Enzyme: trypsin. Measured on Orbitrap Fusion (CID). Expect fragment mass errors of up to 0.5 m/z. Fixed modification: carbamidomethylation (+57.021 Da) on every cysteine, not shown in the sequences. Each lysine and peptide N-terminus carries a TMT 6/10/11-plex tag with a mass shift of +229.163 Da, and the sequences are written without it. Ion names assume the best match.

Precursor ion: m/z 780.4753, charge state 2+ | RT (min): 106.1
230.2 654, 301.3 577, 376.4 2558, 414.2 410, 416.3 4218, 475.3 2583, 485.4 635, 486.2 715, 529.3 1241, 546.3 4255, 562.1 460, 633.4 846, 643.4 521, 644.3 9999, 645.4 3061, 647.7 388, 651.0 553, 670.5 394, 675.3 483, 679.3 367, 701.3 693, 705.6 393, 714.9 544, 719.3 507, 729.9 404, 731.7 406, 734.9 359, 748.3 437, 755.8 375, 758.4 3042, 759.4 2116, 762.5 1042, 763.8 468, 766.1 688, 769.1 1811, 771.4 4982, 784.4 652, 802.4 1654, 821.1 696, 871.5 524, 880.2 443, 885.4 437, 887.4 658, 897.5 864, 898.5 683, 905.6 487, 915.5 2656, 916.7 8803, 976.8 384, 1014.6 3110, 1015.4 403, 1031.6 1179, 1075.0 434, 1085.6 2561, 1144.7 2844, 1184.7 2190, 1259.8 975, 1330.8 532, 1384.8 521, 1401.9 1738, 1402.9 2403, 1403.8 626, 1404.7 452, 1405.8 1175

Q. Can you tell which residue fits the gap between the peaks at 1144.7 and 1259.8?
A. gap=115.1; residue=aspartate (D); residue mass=115.0

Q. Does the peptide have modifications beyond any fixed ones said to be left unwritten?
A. No reportable modification.

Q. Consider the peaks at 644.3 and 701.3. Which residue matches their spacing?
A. The residue mass of glycine (G) is 57.0, which matches the gap of 57.0.

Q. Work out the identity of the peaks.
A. b1 at 301.3, y1 at 376.4, b2 at 416.3, y2 at 475.3, b3 at 529.3, y3 at 546.3, b4 at 644.3, b5 at 701.3, y5 at 758.4, prec-H2O 2+ at 771.4, b6-H2O at 784.4, b6 at 802.4, b7-H2O at 897.5, b7 at 915.5, y7 at 916.7, b8 at 1014.6, b8 isotope at 1015.4, y8 at 1031.6, b9 at 1085.6, y9 at 1144.7, b10 at 1184.7, y10 at 1259.8

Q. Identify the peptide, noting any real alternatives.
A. ADLDGTIVAVK, probability 0.99

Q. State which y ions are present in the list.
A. y1, y2, y3, y5, y7, y8, y9 and y10.

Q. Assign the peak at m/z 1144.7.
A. You are looking at y9 at m/z 1144.7, which corresponds to the last 9 residues (LDGTIVAVK), charge 1+.

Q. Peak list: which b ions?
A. b1, b2, b3, b4, b5, b6, b7, b8, b9 and b10.